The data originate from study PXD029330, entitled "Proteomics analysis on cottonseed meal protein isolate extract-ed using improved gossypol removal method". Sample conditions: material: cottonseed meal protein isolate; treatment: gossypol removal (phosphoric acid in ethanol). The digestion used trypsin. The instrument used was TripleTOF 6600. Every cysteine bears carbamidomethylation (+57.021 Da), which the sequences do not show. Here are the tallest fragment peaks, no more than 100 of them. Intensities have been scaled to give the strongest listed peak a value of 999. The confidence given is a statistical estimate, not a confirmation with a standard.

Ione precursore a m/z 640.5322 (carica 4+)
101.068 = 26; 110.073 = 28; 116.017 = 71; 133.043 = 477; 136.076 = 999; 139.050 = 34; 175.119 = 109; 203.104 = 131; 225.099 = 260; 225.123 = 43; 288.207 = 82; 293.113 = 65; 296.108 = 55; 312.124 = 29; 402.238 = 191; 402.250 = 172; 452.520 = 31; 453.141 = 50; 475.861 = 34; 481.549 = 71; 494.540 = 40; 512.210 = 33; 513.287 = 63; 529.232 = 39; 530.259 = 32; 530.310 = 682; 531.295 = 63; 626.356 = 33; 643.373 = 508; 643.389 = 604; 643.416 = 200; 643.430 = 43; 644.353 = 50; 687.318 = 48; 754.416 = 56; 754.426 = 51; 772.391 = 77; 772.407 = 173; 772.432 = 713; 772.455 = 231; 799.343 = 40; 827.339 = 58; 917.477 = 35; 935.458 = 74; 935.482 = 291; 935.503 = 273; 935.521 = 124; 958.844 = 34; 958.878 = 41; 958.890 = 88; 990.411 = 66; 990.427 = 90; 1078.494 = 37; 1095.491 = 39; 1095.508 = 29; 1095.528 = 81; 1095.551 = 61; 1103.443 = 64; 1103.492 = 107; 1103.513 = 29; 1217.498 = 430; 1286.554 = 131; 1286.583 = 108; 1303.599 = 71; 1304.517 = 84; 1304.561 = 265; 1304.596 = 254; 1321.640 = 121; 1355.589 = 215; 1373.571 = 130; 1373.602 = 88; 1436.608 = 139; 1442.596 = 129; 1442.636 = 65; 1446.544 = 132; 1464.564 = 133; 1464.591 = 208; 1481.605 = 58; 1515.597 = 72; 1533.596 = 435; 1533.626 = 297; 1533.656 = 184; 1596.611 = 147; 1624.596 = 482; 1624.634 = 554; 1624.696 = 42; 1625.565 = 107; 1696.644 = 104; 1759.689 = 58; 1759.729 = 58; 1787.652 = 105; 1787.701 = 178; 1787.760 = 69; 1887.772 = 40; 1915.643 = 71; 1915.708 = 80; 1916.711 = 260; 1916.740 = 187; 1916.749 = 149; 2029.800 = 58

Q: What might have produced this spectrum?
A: SHSGYGTHYLNSCCYELQNLR 99%

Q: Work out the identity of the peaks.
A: 110.073 -> Imm-H, 133.043 -> Imm-C(cam), 136.076 -> Imm-Y, 175.119 -> y1+, 225.099 -> b2+, 288.207 -> y2+, 293.113 -> YE internal, 402.250 -> y3+, 513.287 -> y4-NH3+, 530.310 -> y4+, 626.356 -> y5-NH3+, 643.389 -> y5+, 754.416 -> y6-H2O+, 772.432 -> y6+, 827.339 -> b8+, 917.477 -> y7-H2O+, 935.503 -> y7+, 958.878 -> b16++, 990.411 -> b9+, 1078.494 -> y8-NH3+, 1095.528 -> y8+, 1103.492 -> b10+, 1286.554 -> b12-H2O+, 1304.561 -> b12+, 1436.608 -> a13+, 1464.591 -> b13+, 1624.634 -> b14+, 1787.701 -> b15+, 1916.740 -> b16+, 2029.800 -> b17+

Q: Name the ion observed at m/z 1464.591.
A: You are looking at b13+ at m/z 1464.591, which corresponds to the first 13 residues (SHSGYGTHYLNSC), charge 1+.

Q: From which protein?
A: 2S albumin seed storage protein (LOC107959765, A0A1U8PKJ6), residues 65 to 85.

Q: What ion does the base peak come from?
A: The ion at m/z 136.076 is Imm-Y, corresponding to the immonium ion of tyrosine.

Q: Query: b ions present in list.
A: b2, b8, b9, b10, b12, b13, b14, b15, b16 and b17.